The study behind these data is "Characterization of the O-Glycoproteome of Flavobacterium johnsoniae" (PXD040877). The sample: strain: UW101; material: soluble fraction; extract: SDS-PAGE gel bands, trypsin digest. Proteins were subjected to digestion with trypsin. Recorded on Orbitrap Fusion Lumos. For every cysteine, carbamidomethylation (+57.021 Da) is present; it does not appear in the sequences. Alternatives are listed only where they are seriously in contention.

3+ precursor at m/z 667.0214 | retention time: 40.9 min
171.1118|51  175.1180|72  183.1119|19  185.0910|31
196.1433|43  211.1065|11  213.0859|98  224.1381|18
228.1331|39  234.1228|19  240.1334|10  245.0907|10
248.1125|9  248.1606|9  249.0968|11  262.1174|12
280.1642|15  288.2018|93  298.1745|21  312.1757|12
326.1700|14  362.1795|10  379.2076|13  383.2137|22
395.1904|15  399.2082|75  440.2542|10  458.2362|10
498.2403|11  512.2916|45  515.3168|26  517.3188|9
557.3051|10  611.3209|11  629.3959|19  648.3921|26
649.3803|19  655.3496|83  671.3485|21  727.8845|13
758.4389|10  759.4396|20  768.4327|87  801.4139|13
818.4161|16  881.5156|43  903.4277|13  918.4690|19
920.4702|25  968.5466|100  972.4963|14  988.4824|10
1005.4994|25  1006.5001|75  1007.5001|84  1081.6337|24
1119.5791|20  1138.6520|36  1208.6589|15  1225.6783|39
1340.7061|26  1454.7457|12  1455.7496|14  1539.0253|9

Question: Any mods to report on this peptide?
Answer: Yes, it is modified: methylation on E14.

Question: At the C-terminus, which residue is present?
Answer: Arginine, symbol R.

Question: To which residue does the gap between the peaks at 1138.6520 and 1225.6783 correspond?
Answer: gap=87.0263; residue=serine (S); residue mass=87.0320

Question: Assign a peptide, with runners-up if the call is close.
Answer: AVLNFNDSGLSILE[+14.0157]ISHR (fairly confident)

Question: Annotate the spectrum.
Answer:
m/z 171.1118: b2
m/z 175.1180: y1
m/z 228.1331: internal-LN
m/z 234.1228: internal-NF-CO
m/z 262.1174: internal-NF
m/z 312.1757: y2
m/z 399.2082: y3
m/z 512.2916: y4
m/z 655.3496: y5
m/z 727.8845: y13^2
m/z 768.4327: y6
m/z 801.4139: y14^2
m/z 881.5156: y7
m/z 968.5466: y8
m/z 1081.6337: y9
m/z 1138.6520: y10
m/z 1208.6589: y11-NH3
m/z 1225.6783: y11
m/z 1340.7061: y12
m/z 1454.7457: y13
m/z 1455.7496: y13 13C

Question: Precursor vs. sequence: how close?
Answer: Error -5.5 ppm vs. calculated m/z 667.0251.

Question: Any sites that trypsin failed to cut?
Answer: It has none.

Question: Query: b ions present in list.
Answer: b2.